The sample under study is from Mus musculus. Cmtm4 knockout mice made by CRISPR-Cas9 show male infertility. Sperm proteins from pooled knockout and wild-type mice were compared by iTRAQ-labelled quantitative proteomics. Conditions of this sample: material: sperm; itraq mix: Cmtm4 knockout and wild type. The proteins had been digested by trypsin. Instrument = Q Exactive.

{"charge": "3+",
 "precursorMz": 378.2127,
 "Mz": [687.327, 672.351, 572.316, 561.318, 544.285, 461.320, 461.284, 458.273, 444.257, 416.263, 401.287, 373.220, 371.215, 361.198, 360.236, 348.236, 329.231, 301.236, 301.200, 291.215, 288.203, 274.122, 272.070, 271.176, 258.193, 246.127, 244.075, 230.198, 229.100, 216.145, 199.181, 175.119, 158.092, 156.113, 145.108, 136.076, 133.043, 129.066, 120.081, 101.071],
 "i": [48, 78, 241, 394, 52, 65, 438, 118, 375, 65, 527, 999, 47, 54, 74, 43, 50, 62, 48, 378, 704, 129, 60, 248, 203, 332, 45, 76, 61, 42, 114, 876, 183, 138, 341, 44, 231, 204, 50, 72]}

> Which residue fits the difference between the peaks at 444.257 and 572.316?
The step is 128.059; glutamine (Q) has residue mass 128.059 and matches it.

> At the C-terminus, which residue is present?
Arginine, R.

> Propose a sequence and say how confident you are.
- (itraq4)-LDAQC(cam)LLR (99%)

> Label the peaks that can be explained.
101.07 -> Q immonium, 133.04 -> C(cam) immonium, 145.11 -> tag ion, 158.09 -> y1-NH3, 175.12 -> y1, 230.20 -> a1, 246.13 -> internal C(cam)L-CO, 258.19 -> b1, 271.18 -> y2-NH3, 274.12 -> internal C(cam)L, 288.20 -> y2, 373.22 -> b2, 401.29 -> y3, 416.26 -> a3, 444.26 -> b3, 561.32 -> y4, 572.32 -> b4, 672.35 -> y5-NH3

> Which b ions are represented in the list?
b1, b2, b3 and b4.

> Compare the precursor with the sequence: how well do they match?
Expected m/z 378.2137; deviation -2.6 ppm.

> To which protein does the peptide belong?
Mitochondria-eating protein (Spata18, Q0P557), residues 313 to 320.